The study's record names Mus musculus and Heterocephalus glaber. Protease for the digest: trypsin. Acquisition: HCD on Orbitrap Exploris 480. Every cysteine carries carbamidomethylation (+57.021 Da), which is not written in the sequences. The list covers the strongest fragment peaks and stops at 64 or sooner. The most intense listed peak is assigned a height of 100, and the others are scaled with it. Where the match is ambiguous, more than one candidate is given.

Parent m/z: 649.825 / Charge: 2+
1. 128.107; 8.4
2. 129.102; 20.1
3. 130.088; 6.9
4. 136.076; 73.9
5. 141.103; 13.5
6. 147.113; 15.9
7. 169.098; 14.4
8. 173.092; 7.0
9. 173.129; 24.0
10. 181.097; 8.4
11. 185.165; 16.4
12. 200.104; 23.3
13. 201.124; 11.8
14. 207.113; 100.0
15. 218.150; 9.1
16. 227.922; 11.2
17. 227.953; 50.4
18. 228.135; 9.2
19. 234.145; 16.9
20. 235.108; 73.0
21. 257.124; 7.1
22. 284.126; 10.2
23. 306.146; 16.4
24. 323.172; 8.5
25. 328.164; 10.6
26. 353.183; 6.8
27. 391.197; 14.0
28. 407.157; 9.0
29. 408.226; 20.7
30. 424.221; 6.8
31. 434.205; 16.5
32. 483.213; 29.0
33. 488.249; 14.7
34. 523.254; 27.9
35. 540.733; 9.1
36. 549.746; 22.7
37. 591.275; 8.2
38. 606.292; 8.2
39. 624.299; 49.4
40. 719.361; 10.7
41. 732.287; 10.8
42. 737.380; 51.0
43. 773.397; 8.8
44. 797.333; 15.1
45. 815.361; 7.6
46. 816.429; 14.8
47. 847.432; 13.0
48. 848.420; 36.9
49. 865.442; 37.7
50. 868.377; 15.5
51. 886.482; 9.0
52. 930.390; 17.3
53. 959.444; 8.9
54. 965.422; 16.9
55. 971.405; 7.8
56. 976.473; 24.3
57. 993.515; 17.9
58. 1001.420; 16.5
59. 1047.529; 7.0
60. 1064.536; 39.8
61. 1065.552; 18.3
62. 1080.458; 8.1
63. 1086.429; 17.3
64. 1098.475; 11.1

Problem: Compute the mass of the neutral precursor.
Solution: Neutral mass = 2 × (m/z − 1.00728) = 1297.635 Da.

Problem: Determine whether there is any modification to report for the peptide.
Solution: Yes. Modification(s): oxidation to kynurenine on W9.

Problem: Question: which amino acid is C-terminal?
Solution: Lysine [K].

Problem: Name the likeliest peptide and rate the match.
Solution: AYAQQLTDW[Trp->Kynurenin]AK
Probability: 90%
Competing matches: n/a

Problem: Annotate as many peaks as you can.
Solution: a2 (207.113); imm Y (136.076); b2 (235.108); y6 (737.380); y5 (624.299); y9 (1064.536); y7 (865.442); y7-NH3 (848.420); y4 (523.254); y8-NH3 (976.473); int. AQ (200.104); y3 (408.226); y1-H2O (129.102); y8 (993.515); b4 (434.205); b3 (306.146); y1 (147.113); y8-H2O^2 (488.249); y3-NH3 (391.197); y7-H2O (847.432); y2-NH3 (201.124); y6-H2O (719.361); int. AQQ (328.164); y2 (218.150); int. TDW[Trp->Kynurenin] (407.157); y5-H2O (606.292); int. QQ (257.124); y9-NH3 (1047.529); y1-NH3 (130.088); y7-H2O^2 (424.221)

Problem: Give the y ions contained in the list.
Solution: y1, y2, y3, y4, y5, y6, y7, y8 and y9.

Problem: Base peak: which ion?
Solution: What appears at m/z 207.113 is a2, namely the first 2 residues (AY), charge 1+, minus CO.